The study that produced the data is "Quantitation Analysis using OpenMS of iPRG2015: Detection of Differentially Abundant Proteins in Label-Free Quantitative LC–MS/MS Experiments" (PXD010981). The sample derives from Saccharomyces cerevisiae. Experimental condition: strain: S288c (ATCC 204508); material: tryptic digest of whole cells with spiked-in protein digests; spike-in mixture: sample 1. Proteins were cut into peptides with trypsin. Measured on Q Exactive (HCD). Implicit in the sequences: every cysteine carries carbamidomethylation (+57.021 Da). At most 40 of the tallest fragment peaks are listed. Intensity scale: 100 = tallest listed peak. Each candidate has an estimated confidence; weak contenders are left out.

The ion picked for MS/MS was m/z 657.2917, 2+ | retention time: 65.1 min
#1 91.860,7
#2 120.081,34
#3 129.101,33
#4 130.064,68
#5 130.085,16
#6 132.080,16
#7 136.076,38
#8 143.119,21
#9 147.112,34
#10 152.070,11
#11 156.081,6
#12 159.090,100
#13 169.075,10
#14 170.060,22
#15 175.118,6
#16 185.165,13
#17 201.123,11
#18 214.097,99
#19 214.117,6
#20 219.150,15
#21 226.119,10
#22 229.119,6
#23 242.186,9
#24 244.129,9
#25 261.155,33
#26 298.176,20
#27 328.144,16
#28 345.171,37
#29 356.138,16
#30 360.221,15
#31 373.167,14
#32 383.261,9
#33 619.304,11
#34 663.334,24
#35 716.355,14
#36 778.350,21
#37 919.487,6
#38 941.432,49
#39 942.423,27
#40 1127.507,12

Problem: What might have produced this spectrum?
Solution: WWYDSTDVNK
ID confidence: confident

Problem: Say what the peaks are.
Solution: 129.101 y1-H2O | 130.085 y1-NH3 | 136.076 Y immonium | 147.112 y1 | 159.090 W immonium | 214.117 int(VN) | 244.129 y2-NH3 | 261.155 y2 | 345.171 a2 | 360.221 y3 | 373.167 b2 | 663.334 y6 | 778.350 y7 | 941.432 y8 | 1127.507 y9

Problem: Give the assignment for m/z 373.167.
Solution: It is b2 at m/z 373.167: the first 2 residues (WW), charge 1+.

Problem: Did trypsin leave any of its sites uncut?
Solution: It has none.

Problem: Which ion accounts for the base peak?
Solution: The peak at m/z 159.090 comes from W immonium, that is, the immonium ion of tryptophan.